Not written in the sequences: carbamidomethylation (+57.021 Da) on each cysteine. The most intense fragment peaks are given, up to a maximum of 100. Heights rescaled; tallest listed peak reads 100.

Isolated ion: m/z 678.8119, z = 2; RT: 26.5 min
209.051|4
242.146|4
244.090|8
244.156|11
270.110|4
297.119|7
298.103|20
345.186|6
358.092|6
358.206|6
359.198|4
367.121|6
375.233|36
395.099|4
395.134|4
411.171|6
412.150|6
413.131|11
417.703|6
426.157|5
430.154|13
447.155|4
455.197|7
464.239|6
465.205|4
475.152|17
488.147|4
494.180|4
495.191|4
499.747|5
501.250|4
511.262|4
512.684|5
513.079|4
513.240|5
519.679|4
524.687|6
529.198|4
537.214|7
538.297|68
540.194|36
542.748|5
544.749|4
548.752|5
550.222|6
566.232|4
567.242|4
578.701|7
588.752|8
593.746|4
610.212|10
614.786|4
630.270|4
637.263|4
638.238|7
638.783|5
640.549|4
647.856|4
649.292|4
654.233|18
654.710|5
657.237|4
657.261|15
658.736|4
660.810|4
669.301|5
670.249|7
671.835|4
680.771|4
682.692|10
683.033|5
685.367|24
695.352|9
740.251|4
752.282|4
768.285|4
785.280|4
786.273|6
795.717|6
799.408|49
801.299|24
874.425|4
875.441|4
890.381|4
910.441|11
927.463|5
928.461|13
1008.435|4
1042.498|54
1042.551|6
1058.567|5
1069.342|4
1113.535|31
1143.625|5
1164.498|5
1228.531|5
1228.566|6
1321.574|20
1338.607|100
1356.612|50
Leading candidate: QDADQNFYTVR
Reliability: very high
PTMs: none
Precursor error: -1.0 ppm
Bonds covered: 8 of 10
Protein match: TonB-dependent receptor (CCNA_03444, A0A0H3CDA5)
Residues: 226-236
Taxon: Caulobacter vibrioides
Residues whose order the peaks leave open: T9-R11
Annotation:
538.30,y4
1042.50,y8
1356.61,p
799.41,y6
540.19,b5-H2O
375.23,y3
1113.54,y9
685.37,y5
298.10,b3-NH3
430.15,b4
413.13,b4-NH3
910.44,y7-NH3
244.09,b2
297.12,b3-H2O
464.24,y7(2+)
358.21,y3-NH3
1228.57,y10
412.15,b4-H2O
513.24,y8-NH3(2+)
1164.50,b10-H2O
927.46,y7
548.75,y9-NH3(2+)
614.79,y10(2+)

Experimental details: The specimen is from Caulobacter vibrioides NA1000. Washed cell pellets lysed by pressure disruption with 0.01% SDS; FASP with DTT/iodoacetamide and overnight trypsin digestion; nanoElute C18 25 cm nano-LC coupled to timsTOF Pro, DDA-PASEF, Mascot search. Sample details: strain: NA1000; material: whole cells. Proteolysis: trypsin. These spectra were measured on timsTOF Pro.